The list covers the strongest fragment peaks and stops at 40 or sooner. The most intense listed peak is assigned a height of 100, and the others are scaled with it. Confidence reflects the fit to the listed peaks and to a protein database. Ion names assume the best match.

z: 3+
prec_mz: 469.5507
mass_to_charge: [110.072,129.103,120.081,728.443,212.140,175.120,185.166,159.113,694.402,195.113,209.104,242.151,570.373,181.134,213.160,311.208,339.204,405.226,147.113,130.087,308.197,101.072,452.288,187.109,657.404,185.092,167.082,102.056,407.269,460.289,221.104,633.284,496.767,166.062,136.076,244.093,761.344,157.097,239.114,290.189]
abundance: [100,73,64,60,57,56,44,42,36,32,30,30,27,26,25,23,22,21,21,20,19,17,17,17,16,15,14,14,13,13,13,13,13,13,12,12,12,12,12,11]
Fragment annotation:
101.07 → imm. Q
102.06 → imm. E
110.07 → imm. H
120.08 → imm. F
129.10 → y1-H2O
130.09 → y1-NH3
147.11 → y1
242.15 → int IGA
244.09 → int GAD
633.28 → y5
761.34 → y7
Call: FM[+15.9949]HTIGADQNEK - probable, 90%
Modified residues: oxidation on M2; Calculated mass: 1405.6296 Da; Backbone bonds with an ion: 3 of 11; Protein's organism: Neurospora crassa; Neutral mass: 1405.630 Da; Residues the ladder does not order: F1-I5, G6-A7, D8-E11

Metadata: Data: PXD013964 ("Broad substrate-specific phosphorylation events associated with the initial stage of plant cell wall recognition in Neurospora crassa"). Sample: Neurospora crassa. Cleavage enzyme: trypsin. The instrument was Q Exactive.